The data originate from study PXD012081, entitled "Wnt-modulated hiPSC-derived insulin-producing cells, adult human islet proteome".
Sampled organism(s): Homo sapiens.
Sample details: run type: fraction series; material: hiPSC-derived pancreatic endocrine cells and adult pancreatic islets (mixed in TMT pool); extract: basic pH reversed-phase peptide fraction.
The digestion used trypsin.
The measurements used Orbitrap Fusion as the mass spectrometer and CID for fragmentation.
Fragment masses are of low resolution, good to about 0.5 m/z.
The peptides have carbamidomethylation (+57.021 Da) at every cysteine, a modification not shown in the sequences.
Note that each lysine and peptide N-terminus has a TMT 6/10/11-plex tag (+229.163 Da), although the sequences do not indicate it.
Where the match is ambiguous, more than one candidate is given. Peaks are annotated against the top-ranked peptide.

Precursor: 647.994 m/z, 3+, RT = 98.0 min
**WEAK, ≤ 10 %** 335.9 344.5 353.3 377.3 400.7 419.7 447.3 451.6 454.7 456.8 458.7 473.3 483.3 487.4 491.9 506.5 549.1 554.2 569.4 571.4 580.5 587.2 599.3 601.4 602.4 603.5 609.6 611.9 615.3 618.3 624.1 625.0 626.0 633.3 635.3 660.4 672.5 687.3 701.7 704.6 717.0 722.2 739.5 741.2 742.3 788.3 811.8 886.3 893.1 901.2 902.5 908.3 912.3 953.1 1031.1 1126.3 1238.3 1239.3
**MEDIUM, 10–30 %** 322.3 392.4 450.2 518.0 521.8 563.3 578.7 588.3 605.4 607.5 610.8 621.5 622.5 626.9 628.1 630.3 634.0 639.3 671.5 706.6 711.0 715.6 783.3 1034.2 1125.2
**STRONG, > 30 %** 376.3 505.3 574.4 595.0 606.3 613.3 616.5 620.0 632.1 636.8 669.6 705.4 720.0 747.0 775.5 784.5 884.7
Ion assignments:
613.3: y4
747.0: b11++
636.8: y9++
884.7: b13++
521.8: b8++
322.3: y2
450.2: y3
580.5: y8++
599.3: b4
456.8: b7++
601.4: b9++
Putative peptide: GAQLAIEECQYQFR, 0.99
Modified residues: only the fixed ones
Cleavages seen: 10 of 13
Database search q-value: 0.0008
From protein: Protein Wnt-4 (WNT4, P56705)
Organism: Homo sapiens